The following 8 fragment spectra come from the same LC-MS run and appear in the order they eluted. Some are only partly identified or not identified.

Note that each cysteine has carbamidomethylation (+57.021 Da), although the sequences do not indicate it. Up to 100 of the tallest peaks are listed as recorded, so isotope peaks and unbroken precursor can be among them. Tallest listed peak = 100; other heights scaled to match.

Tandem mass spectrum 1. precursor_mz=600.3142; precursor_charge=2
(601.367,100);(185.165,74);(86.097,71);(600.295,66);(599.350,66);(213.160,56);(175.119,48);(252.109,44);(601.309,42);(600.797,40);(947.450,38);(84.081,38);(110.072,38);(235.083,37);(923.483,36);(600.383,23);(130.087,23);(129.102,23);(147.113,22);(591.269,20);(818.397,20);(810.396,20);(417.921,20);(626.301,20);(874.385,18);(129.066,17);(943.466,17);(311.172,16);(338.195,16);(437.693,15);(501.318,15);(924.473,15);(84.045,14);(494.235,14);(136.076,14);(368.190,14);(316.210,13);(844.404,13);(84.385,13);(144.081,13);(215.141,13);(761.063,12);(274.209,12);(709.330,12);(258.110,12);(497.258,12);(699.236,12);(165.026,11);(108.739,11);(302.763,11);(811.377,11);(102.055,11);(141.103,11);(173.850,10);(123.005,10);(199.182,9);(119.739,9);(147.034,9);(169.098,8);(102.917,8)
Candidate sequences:
1. VIITM(+15.99)EHNAR, probability 0.65
Interpreted peaks:
  84.045 immonium E-H2O
  86.097 immonium L/I
  102.055 immonium E
  110.072 immonium H
  175.119 y1
  185.165 a2
  213.160 b2
  437.693 y7^2
  494.235 y8^2
  497.258 y4
  626.301 y5
  874.385 y7

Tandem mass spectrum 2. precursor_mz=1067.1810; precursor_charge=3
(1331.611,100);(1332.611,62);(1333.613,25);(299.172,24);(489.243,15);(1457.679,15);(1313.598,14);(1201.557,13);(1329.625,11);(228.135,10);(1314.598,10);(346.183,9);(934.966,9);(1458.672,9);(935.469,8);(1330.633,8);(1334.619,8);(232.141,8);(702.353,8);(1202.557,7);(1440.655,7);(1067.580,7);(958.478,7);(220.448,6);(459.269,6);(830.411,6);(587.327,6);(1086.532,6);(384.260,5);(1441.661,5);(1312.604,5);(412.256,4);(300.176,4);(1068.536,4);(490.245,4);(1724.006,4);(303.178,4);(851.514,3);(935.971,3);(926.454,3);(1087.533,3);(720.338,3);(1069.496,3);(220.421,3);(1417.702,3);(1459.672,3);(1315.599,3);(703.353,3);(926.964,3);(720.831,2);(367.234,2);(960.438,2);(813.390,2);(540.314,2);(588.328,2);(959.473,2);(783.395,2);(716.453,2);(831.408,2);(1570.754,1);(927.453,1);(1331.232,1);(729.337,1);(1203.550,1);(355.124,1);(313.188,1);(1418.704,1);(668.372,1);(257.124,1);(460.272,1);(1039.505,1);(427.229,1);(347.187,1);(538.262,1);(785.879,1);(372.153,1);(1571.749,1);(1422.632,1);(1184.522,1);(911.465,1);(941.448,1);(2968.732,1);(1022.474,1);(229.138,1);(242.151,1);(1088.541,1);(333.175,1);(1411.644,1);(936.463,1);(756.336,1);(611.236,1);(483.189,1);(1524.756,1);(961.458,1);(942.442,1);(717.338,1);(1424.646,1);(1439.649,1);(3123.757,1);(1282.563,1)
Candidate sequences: no peptide assigned

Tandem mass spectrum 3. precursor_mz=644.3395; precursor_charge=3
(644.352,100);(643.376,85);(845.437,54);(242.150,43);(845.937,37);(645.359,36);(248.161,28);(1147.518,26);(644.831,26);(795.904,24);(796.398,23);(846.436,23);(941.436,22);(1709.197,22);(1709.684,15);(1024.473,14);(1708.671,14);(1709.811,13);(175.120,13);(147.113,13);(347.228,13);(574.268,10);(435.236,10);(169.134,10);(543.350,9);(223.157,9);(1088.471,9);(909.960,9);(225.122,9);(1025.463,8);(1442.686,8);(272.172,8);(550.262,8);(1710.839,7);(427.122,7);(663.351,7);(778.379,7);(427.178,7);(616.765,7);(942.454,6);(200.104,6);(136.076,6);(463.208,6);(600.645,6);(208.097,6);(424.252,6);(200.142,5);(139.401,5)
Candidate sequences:
1. IQVYRPVECENPVVTK, probability 0.90
Interpreted peaks:
  136.076 immonium Y
  147.113 y1
  225.122 b2-NH3
  242.150 b2
  248.161 y2
  347.228 y3
  543.350 y5
  795.904 y13^2
  845.437 y14^2
  845.937 y14^2 13C
  846.436 y14^2 13C2
Likely co-fragmented peptide: AQM(+15.99)YDLDYPR/2 at m/z 644.29, with y1 175.120, b2 200.104, y2 272.172, y3 435.236, y4 550.262, y5 663.351, y7 941.436, y8 1088.471

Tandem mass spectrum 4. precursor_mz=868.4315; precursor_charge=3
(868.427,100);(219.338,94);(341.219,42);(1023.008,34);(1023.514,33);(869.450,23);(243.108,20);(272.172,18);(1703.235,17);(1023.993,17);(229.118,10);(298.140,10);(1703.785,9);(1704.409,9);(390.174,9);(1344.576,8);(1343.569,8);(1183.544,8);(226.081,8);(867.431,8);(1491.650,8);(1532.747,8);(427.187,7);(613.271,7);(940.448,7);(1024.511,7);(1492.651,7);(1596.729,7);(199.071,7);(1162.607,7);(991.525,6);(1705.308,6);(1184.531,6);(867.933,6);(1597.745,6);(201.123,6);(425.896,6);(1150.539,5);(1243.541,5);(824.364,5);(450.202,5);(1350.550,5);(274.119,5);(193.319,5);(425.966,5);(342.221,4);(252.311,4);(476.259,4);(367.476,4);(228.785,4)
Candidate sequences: unknown

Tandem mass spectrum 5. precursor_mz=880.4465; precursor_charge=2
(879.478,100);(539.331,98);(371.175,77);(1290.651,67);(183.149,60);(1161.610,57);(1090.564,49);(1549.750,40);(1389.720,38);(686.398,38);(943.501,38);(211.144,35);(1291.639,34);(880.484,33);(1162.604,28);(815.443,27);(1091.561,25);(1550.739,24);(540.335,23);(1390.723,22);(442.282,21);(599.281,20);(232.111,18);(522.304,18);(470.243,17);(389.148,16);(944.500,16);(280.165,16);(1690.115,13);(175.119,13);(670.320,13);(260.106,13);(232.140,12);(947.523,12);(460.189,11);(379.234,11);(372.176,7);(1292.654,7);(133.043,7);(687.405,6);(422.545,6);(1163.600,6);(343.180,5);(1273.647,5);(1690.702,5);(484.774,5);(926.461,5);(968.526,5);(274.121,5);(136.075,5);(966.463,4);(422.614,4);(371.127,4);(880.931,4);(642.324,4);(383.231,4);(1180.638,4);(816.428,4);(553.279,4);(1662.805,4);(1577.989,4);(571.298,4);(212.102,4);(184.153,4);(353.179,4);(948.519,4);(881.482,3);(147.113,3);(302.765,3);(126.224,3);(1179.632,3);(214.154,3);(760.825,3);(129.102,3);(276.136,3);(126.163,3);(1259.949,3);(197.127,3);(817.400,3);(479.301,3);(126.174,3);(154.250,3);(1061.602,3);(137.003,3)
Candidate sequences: no peptide assigned

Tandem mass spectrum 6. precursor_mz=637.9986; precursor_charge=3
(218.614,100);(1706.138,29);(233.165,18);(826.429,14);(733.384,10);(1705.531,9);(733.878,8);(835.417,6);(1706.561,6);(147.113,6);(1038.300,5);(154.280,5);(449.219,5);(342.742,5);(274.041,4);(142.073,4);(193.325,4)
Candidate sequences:
1. FLADFRDLVSWINGMK, probability 0.90
Interpreted peaks:
  147.113 y1
  233.165 a2
  449.219 y4
  733.384 y12^2
  826.429 y14^2
  835.417 y7

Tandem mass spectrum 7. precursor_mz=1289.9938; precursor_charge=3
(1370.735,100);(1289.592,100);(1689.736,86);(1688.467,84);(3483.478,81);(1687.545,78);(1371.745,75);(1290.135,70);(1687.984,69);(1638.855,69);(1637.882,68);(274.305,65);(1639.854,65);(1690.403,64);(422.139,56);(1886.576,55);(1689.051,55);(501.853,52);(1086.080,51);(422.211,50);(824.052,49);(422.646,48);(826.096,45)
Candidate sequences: unassigned

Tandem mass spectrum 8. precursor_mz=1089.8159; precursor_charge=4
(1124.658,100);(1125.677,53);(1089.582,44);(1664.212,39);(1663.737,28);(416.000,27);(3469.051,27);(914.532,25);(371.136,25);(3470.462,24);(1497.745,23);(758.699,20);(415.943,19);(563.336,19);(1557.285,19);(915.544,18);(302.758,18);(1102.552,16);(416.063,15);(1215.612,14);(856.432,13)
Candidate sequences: unidentified

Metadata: Source organism: Drosophila melanogaster. The study examines how the CELF family RNA-binding protein Bruno 1 (Bru1) controls myofibril assembly, growth and maturation and a developmental splicing transition in Drosophila indirect flight muscle. Whole-proteome label-free mass spectrometry compared control (w1118) and bru1 mutant (bru1M2) flight muscle at 72 h after puparium formation and in 1-day adults, with 4 biological replicates per genotype, alongside mRNA-Seq. The proteins underwent trypsin digestion. Measured on Q Exactive HF (HCD).